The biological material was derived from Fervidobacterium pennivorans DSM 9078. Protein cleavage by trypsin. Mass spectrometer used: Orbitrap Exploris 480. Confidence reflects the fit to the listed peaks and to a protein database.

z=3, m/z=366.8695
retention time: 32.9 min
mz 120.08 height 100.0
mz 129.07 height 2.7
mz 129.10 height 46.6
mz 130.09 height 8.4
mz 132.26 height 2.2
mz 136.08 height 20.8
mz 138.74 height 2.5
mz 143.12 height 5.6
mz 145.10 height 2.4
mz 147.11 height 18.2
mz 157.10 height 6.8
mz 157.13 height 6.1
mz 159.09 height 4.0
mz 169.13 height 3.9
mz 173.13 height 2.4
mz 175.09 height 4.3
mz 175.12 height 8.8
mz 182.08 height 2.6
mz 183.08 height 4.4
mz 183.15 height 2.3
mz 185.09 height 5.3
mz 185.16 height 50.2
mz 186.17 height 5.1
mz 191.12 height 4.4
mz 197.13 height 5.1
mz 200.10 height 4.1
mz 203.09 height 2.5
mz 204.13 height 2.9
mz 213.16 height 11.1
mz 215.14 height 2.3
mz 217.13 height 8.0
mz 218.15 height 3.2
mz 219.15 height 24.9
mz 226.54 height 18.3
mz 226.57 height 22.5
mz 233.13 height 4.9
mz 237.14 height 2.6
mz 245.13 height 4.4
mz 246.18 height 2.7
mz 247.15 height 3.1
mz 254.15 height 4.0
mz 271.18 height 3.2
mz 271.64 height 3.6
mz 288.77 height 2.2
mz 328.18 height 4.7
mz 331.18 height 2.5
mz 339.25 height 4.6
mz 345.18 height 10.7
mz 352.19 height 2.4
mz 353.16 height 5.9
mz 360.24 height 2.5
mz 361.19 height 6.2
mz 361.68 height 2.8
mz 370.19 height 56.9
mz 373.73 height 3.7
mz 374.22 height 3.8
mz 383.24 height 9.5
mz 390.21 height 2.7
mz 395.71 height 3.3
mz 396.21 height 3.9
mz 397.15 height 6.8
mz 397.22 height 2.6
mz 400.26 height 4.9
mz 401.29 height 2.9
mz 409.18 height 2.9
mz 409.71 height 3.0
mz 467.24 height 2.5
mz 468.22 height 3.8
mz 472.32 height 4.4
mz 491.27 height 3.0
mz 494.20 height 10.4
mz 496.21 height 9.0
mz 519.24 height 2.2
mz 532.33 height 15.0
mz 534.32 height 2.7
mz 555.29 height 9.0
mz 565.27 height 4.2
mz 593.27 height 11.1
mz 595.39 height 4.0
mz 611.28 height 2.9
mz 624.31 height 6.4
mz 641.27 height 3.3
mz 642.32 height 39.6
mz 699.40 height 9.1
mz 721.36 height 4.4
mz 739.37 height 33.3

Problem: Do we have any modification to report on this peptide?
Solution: No, nothing to report.

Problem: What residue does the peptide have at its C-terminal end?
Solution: Lysine, symbol K.

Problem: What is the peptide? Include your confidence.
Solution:
1) IVFPSGDHVK (near certain)

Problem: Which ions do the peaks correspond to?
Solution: imm. F at 120.08, y1-H2O at 129.10, y1-NH3 at 130.09, y1 at 147.11, PS-CO internal at 157.10, PS internal at 185.09, a2 at 185.16, b2 at 213.16, FP-CO internal at 217.13, VF-CO internal at 219.15, HV internal at 237.14, FP internal at 245.13, y2 at 246.18, VF internal at 247.15, y7-H2O++ at 361.19, y7++ at 370.19, y3 at 383.24, SGDH internal at 397.15, GDHV internal at 409.18, PSGDH internal at 494.20, y5 at 555.29, PSGDHV internal at 593.27, y6-H2O at 624.31, y6 at 642.32, y7-H2O at 721.36, y7 at 739.37